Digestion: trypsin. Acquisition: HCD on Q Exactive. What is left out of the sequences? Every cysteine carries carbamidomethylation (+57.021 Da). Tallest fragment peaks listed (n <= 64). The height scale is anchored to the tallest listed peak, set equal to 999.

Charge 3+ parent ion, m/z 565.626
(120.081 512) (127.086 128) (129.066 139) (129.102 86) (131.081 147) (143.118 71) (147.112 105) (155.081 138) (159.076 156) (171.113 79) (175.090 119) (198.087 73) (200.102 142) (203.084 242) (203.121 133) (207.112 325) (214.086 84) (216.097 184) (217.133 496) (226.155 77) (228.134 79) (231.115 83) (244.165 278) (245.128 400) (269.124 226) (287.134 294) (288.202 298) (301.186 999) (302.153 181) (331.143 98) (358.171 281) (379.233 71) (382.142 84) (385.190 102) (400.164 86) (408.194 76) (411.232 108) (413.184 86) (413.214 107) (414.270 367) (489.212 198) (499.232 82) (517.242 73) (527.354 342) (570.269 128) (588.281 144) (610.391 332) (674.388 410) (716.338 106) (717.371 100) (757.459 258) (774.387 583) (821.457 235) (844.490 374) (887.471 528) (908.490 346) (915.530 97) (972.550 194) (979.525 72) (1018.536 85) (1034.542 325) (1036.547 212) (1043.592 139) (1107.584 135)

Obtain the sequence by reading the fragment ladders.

The neutral mass calculated from the precursor m/z 565.626 and charge 3+ is 1693.856 Da.

Stepping through the y ions from the C-terminus, beginning from water plus a proton (19.018):
y1 147.112: +128.094 = K
y2 244.165: +97.053 = P
y3 301.186: +57.021 = G
y4 414.270: +113.084 = L/I
y5 527.354: +113.084 = L/I
y6 674.388: +147.034 = M(+15.99)
y7 821.457: +147.069 = F
y8 908.490: +87.033 = S
y9 979.525: +71.035 = A
y10 1036.547: +57.022 = G
y11 1107.584: +71.037 = A
What remains between the final y ion and the whole peptide (MH+)? 587.28 = a stretch that the mass alone does not identify

b series | from N-terminus | start H+ (1.007):
b2 159.076: +158.069 = possibly A + S, or G + T
b3 287.134: +128.058 = Q
b4 358.171: +71.037 = A
b5 489.212: +131.041 = M
b6 588.281: +99.069 = V
b? 716.338: +128.057 = possibly Q, or A + G

Sequence with mass gaps: <gap 158.069>QAMVAGASFM[+15.9949]LLGPK. L is written for L/I.

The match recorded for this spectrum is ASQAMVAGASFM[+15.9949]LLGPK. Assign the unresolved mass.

Gap 158.069 -> AS (158.069)
Calculated mass 1693.853 Da; observed 1693.856 Da.

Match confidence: almost certain
Explained peaks: immonium F (120.081) | int GP-CO (127.086) | int AG (129.066) | y1-H2O (129.102) | a2 (131.081) | int VA-CO (143.118) | y1 (147.112) | int GP (155.081) | b2 (159.076) | int VA (171.113) | int AM-CO (175.090) | int SQ-H2O (198.087) | int QA (200.102) | int AM (203.084) | int MV-CO (203.121) | int SQ (216.097) | y2-H2O (226.155) | int VAG (228.134) | int MV (231.115) | y2 (244.165) | b3-H2O (269.124) | b3 (287.134) | y3 (301.186) | int AMV (302.153) | int QAM (331.143) | b4 (358.171) | y7-CH4SO++ (379.233) | int SFM[+15.9949] (382.142) | int FM[+15.9949]L (408.194) | y7++ (411.232) | y4 (414.270) | b5 (489.212) | y5 (527.354) | b6-H2O (570.269) | b6 (588.281) | y6-CH4SO (610.391) | y6 (674.388) | b8 (716.338) | y7-CH4SO (757.459) | y7 (821.457) | y8-CH4SO (844.490) | y8 (908.490) | y9-CH4SO (915.530) | y10-CH4SO (972.550) | y9 (979.525) | y10-H2O (1018.536) | y10 (1036.547) | y11-CH4SO (1043.592) | y11 (1107.584)